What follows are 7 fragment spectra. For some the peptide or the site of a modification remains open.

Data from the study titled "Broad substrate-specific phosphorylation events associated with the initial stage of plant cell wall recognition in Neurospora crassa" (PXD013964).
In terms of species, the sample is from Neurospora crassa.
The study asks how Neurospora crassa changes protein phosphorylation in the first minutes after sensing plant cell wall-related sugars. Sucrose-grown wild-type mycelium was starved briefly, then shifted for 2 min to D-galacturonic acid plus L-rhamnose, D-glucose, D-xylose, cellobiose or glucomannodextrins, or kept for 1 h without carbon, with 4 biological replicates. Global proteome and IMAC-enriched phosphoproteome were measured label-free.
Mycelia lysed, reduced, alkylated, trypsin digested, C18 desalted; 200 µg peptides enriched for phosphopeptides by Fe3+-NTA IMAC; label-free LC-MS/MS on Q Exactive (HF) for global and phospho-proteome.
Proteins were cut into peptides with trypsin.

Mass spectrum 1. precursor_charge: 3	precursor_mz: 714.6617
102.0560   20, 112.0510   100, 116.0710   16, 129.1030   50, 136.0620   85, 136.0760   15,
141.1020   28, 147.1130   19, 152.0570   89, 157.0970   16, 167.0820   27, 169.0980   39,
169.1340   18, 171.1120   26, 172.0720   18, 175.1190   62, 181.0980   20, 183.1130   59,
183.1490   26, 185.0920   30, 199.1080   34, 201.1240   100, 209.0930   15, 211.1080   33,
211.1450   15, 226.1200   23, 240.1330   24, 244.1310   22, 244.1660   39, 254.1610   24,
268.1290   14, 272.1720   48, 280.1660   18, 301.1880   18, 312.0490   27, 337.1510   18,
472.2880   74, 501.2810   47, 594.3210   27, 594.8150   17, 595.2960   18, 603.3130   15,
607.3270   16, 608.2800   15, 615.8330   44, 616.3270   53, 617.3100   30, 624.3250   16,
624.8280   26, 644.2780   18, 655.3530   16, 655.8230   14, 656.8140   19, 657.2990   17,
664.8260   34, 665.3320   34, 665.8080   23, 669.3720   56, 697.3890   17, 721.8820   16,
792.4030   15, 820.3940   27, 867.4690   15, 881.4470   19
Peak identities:
| m/z | ion |
|---|---|
| 175.1190 | y1 |
| 472.2880 | y4 |
| 655.3530 | y6-H3PO4 |
| 721.8820 | y14-H3PO4 2+ |
| 211.1080 | b2-H2O |
| 268.1290 | b3-H2O |
| 102.0560 | a1 |
| 201.1240 | a2 |
Call: EVGNDSPSTTTATKNS[+79.9663]PSLR
Chance of being right: 0.50

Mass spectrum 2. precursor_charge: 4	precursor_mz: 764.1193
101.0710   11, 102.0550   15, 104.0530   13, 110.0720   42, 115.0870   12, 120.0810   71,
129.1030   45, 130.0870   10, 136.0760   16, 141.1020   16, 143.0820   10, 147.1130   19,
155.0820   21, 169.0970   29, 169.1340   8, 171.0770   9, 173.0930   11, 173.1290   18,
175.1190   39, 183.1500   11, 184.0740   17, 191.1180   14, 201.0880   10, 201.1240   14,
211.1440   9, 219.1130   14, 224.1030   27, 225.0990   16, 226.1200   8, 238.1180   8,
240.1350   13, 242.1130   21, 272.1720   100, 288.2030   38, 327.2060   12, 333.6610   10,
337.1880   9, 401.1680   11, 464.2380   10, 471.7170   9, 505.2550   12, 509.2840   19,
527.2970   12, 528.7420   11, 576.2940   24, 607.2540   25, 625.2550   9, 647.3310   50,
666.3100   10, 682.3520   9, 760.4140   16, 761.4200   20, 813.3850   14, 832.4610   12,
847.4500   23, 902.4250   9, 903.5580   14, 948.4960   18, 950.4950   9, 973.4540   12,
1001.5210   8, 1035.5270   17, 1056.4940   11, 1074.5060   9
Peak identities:
| m/z | ion |
|---|---|
| 175.1190 | y1 |
| 272.1720 | y2 |
| 607.2540 | y5 |
| 1001.5210 | y9 |
| 813.3850 | y15 2+ |
| 201.1240 | b2 |
| 902.4250 | b9 |
| 973.4540 | b10 |
| 1074.5060 | b11 |
| 509.2840 | y5-H3PO4 |
| 240.1350 | b3-H2O |
| 1056.4940 | b11-H2O |
| 173.1290 | a2 |
| 224.1030 | PGS-H2O internal |
| 242.1130 | PGS internal |
| 401.1680 | PTSD internal |
| 625.2550 | PTSDHS internal |
| 104.0530 | immonium M |
| 110.0720 | immonium H |
| 120.0810 | immonium F |
Call: LSGAFHSMAATPGSIPTSDHSPAILPGT[+79.9663]PR
Chance of being right: 0.90
Monoisotopic mass: 3052.4478 Da
Explained intensity: 42%
Source protein: Uncharacterized protein (NCU05491, Q7S6U8)

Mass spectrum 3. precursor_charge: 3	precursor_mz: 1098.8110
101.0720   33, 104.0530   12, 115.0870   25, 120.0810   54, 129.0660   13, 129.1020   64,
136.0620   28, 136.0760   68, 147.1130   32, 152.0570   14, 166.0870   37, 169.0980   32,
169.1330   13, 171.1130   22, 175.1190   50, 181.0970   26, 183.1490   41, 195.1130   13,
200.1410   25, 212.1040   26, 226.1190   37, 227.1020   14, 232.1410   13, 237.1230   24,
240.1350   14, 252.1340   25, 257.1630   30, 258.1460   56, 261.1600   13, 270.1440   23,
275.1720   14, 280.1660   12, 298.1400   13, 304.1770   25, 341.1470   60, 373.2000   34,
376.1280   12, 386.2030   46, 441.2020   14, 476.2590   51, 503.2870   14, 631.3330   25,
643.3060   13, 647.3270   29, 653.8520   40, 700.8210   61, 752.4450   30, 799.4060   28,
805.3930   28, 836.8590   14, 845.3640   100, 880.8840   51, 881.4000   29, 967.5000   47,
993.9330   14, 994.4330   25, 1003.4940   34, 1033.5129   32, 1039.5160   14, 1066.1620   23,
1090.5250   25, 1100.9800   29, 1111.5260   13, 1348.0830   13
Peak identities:
| m/z | ion |
|---|---|
| 147.1130 | y1 |
| 275.1720 | y2 |
| 503.2870 | y4 |
| 1111.5260 | y9 |
| 304.1770 | b2 |
| 129.1020 | y1-H2O |
| 257.1630 | y2-H2O |
| 258.1460 | y2-NH3 |
| 386.2030 | y3-H2O |
| 373.2000 | b3-H3PO4 |
| 643.3060 | b10-H3PO4 2+ |
| 700.8210 | b11-H3PO4 2+ |
| 845.3640 | b14-H3PO4 2+ |
| 880.8840 | b15-H3PO4 2+ |
| 993.9330 | b17-H3PO4 2+ |
| 1100.9800 | b19-H3PO4 2+ |
| 1066.1620 | prec-H3PO4 3+ |
| 298.1400 | APE internal |
| 441.2020 | PEVD internal |
| 101.0720 | immonium Q |
| 120.0810 | immonium F |
| 136.0760 | immonium Y |
| 994.4330 | b17-H3PO4 2+ 13C |
Call: RFS[+79.9663]WERPSEQDSSDAPEVDTTYQVEQK
Chance of being right: 0.70
Other candidates: RFSWERPS[+79.9663]EQDSSDAPEVDTTYQVEQK [0.30]
Positional isomers that this scan does not fully resolve.
Source protein: Uncharacterized protein (NCU01908, Q7SH98)

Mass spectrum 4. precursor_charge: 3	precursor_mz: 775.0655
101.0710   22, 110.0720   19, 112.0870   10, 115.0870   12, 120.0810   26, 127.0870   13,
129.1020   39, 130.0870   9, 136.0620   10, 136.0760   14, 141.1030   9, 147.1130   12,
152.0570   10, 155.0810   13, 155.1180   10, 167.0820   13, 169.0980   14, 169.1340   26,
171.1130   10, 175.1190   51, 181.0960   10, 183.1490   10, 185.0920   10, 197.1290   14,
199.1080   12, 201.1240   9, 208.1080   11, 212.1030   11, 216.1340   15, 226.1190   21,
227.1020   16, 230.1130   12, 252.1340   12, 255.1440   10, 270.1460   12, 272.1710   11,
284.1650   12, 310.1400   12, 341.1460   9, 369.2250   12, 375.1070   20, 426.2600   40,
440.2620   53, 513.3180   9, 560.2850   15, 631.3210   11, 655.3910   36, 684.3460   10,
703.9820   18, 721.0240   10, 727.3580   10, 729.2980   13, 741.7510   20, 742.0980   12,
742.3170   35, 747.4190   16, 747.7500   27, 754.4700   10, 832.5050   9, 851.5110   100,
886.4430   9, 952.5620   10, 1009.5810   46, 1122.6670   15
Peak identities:
| m/z | ion |
|---|---|
| 175.1190 | y1 |
| 272.1710 | y2 |
| 440.2620 | y4 |
| 655.3910 | y6 |
| 851.5110 | y8 |
| 426.2600 | y8 2+ |
| 952.5620 | y9 |
| 1009.5810 | y10 |
| 1122.6670 | y11 |
| 226.1190 | b2 |
| 255.1440 | y2-NH3 |
| 208.1080 | b2-H2O |
| 375.1070 | b3-H2O |
| 729.2980 | b7-NH3 |
| 101.0710 | a1 |
| 127.0870 | PG-CO internal |
| 141.1030 | AP-CO internal |
| 155.0810 | PG internal |
| 169.0980 | AP internal |
| 169.1340 | PV-CO internal |
| 171.1130 | LG internal |
| 181.0960 | TP-H2O internal |
| 197.1290 | PV internal |
| 199.1080 | TP internal |
| 212.1030 | TQ-H2O internal |
| 216.1340 | SK internal |
| 227.1020 | PE internal |
| 230.1130 | TQ internal |
| 112.0870 | immonium R-NH3 |
Call: QPS[+79.9663]PGKAPETQLGTPVSKPAPR
Chance of being right: 0.90
Monoisotopic mass: 2322.1733 Da
Explained intensity: 57%
Source protein: Spc7 kinetochore protein domain-containing protein (NCU03103, Q7SFZ1)

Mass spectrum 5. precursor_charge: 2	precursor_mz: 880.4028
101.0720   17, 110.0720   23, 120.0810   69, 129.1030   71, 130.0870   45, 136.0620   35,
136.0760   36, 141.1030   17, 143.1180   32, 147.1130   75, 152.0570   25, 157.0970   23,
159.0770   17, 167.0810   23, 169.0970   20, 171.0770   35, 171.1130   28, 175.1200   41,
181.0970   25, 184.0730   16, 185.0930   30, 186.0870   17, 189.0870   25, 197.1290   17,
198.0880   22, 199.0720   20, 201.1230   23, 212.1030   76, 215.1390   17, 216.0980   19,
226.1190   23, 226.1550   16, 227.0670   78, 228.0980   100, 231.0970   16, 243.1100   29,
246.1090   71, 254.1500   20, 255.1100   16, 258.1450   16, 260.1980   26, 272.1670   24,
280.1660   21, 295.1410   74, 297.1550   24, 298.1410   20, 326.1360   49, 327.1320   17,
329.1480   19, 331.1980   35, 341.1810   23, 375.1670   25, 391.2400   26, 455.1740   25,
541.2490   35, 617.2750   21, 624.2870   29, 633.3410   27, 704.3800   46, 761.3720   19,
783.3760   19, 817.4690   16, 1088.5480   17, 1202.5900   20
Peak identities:
| m/z | ion |
|---|---|
| 147.1130 | y1 |
| 260.1980 | y2 |
| 391.2400 | y3 |
| 633.3410 | y5 |
| 704.3800 | y6 |
| 817.4690 | y7 |
| 189.0870 | b2 |
| 246.1090 | b3 |
| 129.1030 | y1-H2O |
| 130.0870 | y1-NH3 |
| 1088.5480 | y10-H3PO4 |
| 1202.5900 | y11-H3PO4 |
| 171.0770 | b2-H2O |
| 228.0980 | b3-H2O |
| 341.1810 | b4-H2O |
| 258.1450 | SGL internal |
| 101.0720 | immonium Q |
Call: TSGLTNS[+79.9663]SDIANQMIK
Chance of being right: 0.60
Other candidates: TSGLTNSS[+79.9663]DIANQMIK [0.35]
Positional isomers that this scan does not fully resolve.
Source protein: ribose-phosphate diphosphokinase (NCU01786, Q1K4Q8)

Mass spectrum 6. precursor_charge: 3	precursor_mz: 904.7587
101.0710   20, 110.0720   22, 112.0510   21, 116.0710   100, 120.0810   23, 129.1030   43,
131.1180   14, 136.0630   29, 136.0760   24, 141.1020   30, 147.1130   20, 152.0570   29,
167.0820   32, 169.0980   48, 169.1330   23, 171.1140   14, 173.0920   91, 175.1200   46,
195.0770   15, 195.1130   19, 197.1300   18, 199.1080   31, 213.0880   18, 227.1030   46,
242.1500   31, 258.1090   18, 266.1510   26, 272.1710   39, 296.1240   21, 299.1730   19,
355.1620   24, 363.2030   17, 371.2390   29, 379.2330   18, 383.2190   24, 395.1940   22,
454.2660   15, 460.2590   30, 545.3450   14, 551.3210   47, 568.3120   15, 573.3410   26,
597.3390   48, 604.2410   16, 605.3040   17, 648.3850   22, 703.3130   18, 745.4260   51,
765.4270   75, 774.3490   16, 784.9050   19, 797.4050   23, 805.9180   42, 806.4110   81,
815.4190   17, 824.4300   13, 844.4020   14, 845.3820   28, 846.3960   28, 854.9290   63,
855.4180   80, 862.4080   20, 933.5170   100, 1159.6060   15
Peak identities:
| m/z | ion |
|---|---|
| 175.1200 | y1 |
| 371.2390 | y3 |
| 597.3390 | y5 |
| 299.1730 | y5 2+ |
| 765.4270 | y7 |
| 383.2190 | y7 2+ |
| 933.5170 | y9 |
| 1159.6060 | y11 |
| 258.1090 | b2 |
| 355.1620 | b3 |
| 862.4080 | b8 |
| 604.2410 | b5-NH3 |
| 703.3130 | b6-NH3 |
| 774.3490 | b7-NH3 |
| 844.4020 | b8-H2O |
| 845.3820 | b8-NH3 |
| 101.0710 | a1 |
| 242.1500 | VAA internal |
| 266.1510 | PAP internal |
| 395.1940 | PEPA internal |
| 605.3040 | PEHVAA internal |
| 110.0720 | immonium H |
Call: QEPEHVAAPEQAVS[+79.9663]PEPAPAPEPVR
Chance of being right: 0.90
Monoisotopic mass: 2711.2592 Da
Explained intensity: 32%
Source protein: SH3 domain-containing protein (NCU07012, Q7S8D4)

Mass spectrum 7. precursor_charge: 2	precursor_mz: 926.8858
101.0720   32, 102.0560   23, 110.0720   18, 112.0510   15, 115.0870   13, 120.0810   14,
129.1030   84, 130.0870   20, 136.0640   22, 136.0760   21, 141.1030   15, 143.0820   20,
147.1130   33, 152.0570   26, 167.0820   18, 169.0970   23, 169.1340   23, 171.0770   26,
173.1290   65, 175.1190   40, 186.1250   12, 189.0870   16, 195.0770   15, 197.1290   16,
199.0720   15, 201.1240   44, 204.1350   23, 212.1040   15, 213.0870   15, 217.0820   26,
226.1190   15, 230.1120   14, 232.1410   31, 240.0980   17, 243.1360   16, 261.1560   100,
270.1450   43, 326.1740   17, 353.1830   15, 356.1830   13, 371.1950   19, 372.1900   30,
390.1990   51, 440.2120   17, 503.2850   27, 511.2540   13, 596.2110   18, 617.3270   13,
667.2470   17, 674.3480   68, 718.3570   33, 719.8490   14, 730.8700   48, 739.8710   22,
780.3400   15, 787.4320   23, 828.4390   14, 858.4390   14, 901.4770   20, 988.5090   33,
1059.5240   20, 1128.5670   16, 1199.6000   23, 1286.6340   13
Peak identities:
| m/z | ion |
|---|---|
| 147.1130 | y1 |
| 204.1350 | y2 |
| 261.1560 | y3 |
| 390.1990 | y4 |
| 503.2850 | y5 |
| 617.3270 | y6 |
| 674.3480 | y7 |
| 787.4320 | y8 |
| 901.4770 | y9 |
| 988.5090 | y10 |
| 201.1240 | b2 |
| 129.1030 | y1-H2O |
| 130.0870 | y1-NH3 |
| 186.1250 | y2-H2O |
| 372.1900 | y4-H2O |
| 1128.5670 | y12-H3PO4 |
| 1199.6000 | y13-H3PO4 |
| 1286.6340 | y14-H3PO4 |
| 270.1450 | b3-H3PO4 |
| 371.1950 | b4-H3PO4 |
| 173.1290 | a2 |
| 171.0770 | TS-H2O internal |
| 189.0870 | TS internal |
| 243.1360 | LE internal |
| 102.0560 | immonium E |
Call: SLS[+79.9663]TSAS[+79.9663]ASNLGNLEGGK
Chance of being right: 0.80
Other candidates: SLST[+79.9663]SAS[+79.9663]ASNLGNLEGGK [0.10]
Positional isomers that this scan does not fully resolve.
Source protein: Ubiquitin carboxyl-terminal hydrolase 19 (NCU00398, U9W3G1)